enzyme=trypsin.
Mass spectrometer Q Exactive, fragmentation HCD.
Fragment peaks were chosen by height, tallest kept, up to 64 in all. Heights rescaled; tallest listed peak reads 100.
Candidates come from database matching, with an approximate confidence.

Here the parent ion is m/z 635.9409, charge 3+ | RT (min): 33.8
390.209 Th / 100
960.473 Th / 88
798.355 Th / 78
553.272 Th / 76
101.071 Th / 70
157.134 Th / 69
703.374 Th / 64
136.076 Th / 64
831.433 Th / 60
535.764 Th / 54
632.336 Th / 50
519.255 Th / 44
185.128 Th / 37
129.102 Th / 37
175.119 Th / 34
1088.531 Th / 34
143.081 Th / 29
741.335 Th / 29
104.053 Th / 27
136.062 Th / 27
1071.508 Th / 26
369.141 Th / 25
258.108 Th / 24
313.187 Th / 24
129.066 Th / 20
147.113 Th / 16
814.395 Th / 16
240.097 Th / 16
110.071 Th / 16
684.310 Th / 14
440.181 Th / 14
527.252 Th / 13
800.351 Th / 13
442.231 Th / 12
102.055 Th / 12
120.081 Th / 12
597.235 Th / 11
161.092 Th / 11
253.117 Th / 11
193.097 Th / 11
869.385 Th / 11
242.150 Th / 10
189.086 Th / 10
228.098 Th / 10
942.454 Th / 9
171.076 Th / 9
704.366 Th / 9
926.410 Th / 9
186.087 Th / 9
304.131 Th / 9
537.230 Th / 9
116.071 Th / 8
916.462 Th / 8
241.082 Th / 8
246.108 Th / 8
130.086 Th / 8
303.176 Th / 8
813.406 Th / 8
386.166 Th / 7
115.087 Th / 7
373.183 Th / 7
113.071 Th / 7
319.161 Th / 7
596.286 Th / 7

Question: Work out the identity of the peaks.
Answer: y1 175.119 | y4 390.209 | y5 553.272 | y6 684.310 | y7 741.335 | y8 798.355 | y9 869.385 | y10 926.410 | b2 189.086 | b3 246.108 | b5 537.230 | y4-NH3 373.183 | b2-H2O 171.076 | b3-H2O 228.098 | a2 161.092 | internal-GGA 186.087 | immonium Q 101.071 | immonium M 104.053 | immonium Y 136.076

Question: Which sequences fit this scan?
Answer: STGYQGQSGGGGAGGMYGASR
Confidence: 99%

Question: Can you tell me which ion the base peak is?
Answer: Peak m/z 390.209 -> y4: the last 4 residues (GASR), charge 1+.

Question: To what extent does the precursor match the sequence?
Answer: Error -3.3 ppm vs. calculated m/z 635.9430.